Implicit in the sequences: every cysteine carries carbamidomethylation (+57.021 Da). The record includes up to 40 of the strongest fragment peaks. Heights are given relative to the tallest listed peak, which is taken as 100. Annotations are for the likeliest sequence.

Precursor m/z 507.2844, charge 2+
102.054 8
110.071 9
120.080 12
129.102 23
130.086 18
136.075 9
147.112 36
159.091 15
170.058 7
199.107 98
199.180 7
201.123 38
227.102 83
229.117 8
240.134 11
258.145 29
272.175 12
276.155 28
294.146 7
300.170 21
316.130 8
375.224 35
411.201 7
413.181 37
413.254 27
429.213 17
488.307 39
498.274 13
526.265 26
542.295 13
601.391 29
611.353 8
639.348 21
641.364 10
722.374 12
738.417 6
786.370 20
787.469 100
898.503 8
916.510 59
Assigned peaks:
mz,ion
147.112,y(1)
276.155,y(2)
375.224,y(3)
488.307,y(4)
601.391,y(5)
787.469,y(6)
916.510,y(7)
227.102,b(2)
413.181,b(3)
526.265,b(4)
639.348,b(5)
738.417,b(6)
129.102,y(1)-18
130.086,y(1)-17
258.145,y(2)-18
898.503,y(7)-18
199.107,a(2)
498.274,a(4)
611.353,a(5)
201.123,internal-VE-28
229.117,internal-VE
272.175,internal-WI-28
300.170,internal-WI
316.130,internal-EW
411.201,internal-EWI-18
413.254,internal-WIL
429.213,internal-EWI
542.295,internal-EWIL
102.054,immonium E
159.091,immonium W
Shortlist:
#1 PEWILVEK: 0.99
Modifications: none; Precursor mass error: -5.0 ppm; Matched intensity: 89%; Backbone bonds with an ion: 7 of 7; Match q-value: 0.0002; Protein match: Reticulocalbin-2 (RCN2, Q14257); Residues: 225-232; Species: Homo sapiens; Precursor neutral mass: 1012.554 Da; Specificity: one end was not made by the enzyme

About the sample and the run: Sample organism: Homo sapiens. Sample conditions: material: retinal pigment epithelium, organelle-enriched fraction; clinical group: early AMD (Minnesota Grading System stage 2). Proteins were proteolysed with trypsin. Recorded on Orbitrap Fusion Lumos.